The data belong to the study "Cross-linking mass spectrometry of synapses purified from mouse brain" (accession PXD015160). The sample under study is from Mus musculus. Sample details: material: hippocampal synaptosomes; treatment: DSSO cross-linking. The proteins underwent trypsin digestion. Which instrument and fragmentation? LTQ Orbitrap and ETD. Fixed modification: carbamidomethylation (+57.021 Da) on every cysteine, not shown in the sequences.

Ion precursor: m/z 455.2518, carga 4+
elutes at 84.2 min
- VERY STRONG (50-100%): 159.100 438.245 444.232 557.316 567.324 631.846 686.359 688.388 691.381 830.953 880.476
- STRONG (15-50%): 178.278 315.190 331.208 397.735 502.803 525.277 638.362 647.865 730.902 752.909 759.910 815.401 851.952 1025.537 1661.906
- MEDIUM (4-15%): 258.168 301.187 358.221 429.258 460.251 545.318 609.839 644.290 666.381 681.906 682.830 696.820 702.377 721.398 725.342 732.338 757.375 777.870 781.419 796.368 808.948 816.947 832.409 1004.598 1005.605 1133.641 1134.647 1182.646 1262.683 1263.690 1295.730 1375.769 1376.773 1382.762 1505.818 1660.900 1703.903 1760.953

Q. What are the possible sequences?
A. VSPHSLRIPEELEGVR
Match probability: 99%

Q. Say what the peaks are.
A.
m/z 830.953: c15++
m/z 688.388: c12++
m/z 444.232: z4+
m/z 567.324: c10++
m/z 631.846: c11++
m/z 159.100: z1+
m/z 686.359: z6+
m/z 691.381: z12++
m/z 438.245: c4+
m/z 557.316: z5+
m/z 851.952: z15++
m/z 752.909: c13++
m/z 502.803: c9++
m/z 638.362: c6+
m/z 815.401: z7+
m/z 315.190: z3+
m/z 647.865: z11++
m/z 397.735: c7++
m/z 1025.537: z9+
m/z 525.277: c5+
m/z 759.910: z13++
m/z 331.208: y3+
m/z 1263.690: c11+ M+1
m/z 1382.762: z12+H+
m/z 1134.647: c10+ M+1
m/z 301.187: c3+
m/z 1295.730: z11+H+
m/z 1182.646: z10+H+
m/z 460.251: y4+
m/z 702.377: y6+
m/z 1133.641: c10+
m/z 1262.683: c11+
m/z 781.419: c14++
m/z 1703.903: z15+H+
m/z 1660.900: c15+
m/z 1004.598: c9+
m/z 258.168: z2+
m/z 1375.769: c12+

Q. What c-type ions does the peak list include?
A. c3, c4, c5, c6, c7, c9, c10, c11, c12, c13, c14 and c15.

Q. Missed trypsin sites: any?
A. 1 altogether: after R7.

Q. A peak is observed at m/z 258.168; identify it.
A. The peak at m/z 258.168 is the ion z2+, which here means the last 2 residues (VR), charge 1+.

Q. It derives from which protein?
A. Phosphatidylinositol 4-kinase alpha (Pi4ka, E9Q3L2), residues 215 to 230.